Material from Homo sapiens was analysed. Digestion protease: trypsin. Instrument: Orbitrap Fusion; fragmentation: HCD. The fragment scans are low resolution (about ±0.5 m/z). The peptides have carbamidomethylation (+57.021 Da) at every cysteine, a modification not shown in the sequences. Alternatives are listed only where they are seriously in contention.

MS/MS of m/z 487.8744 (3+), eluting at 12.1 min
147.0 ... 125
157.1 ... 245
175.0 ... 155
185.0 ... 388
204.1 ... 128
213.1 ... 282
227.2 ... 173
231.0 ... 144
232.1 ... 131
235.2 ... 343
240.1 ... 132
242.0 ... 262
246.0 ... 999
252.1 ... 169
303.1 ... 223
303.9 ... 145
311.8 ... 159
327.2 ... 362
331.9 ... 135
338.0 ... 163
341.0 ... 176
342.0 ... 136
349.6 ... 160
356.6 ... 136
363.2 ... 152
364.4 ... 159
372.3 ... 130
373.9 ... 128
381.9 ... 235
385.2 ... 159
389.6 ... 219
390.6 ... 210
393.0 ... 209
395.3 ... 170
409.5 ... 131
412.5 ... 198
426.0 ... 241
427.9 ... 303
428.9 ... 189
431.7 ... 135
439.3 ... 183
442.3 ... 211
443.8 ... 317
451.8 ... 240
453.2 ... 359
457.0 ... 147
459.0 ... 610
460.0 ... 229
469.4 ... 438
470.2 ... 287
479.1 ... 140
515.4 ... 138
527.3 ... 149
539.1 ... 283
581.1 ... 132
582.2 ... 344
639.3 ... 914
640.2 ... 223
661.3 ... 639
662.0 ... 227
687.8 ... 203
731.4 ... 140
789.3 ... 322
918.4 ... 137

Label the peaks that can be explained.
175.0 y1 | 303.1 y3 | 661.3 y7 | 789.3 y8 | 395.3 y8++ | 918.4 y9 | 582.2 y11++ | 639.3 y12++ | 687.8 y13++ | 459.0 y13+++ | 185.0 b2 | 157.1 a2 or y1-H2O

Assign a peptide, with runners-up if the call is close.
SPDDEEKGDGEAGR (confidence 99%)

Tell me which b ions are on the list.
b2.